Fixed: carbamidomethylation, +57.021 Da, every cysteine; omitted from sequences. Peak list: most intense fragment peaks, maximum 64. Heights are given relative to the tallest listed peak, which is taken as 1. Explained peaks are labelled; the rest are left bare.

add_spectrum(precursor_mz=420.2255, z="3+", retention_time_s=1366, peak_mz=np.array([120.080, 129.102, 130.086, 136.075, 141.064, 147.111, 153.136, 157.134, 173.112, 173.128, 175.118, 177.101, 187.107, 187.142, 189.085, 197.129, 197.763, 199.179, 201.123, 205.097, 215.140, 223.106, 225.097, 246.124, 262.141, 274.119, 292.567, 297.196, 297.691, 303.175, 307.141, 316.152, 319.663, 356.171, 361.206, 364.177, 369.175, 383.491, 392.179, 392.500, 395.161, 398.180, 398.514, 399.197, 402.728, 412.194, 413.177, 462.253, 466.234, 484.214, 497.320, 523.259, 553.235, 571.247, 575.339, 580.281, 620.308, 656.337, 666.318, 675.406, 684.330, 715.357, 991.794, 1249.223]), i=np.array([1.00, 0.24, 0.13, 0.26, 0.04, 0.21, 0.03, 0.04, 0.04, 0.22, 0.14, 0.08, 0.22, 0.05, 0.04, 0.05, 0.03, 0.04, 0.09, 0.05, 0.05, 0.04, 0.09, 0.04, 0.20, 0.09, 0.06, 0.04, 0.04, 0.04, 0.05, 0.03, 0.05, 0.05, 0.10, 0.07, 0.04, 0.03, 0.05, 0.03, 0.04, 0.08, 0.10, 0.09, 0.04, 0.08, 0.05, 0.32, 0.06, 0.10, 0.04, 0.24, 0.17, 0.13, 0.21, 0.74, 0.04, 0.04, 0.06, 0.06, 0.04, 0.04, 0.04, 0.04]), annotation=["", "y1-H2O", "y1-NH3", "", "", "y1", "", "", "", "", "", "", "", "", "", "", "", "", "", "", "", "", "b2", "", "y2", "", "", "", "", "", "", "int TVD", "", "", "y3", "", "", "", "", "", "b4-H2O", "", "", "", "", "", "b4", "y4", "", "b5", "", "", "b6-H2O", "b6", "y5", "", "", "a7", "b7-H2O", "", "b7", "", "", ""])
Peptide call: HSSTASLITVDK
Reliability: 0.99
Competing matches: -
Molecular formula: C53H91N15O20
Theoretical neutral mass: 1257.6565 Da
Backbone bonds with an ion: 9 of 11
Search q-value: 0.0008
Protein match: Probable DNA polymerase delta small subunit (F12F6.7, Q19366)
Location: 262-273
Species: Caenorhabditis elegans
Observed mass: 1257.655 Da
Order taken from the database: H1-S2, S3-T4

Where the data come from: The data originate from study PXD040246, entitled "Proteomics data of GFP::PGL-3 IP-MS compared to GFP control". Taxon: Caenorhabditis elegans. Experimental condition: material: embryos; treatment: heat stress (26 °C); extract: GFP-Trap immunoprecipitation. Proteolytic enzyme: trypsin. Instrument and fragmentation method: Orbitrap Exploris 480, HCD.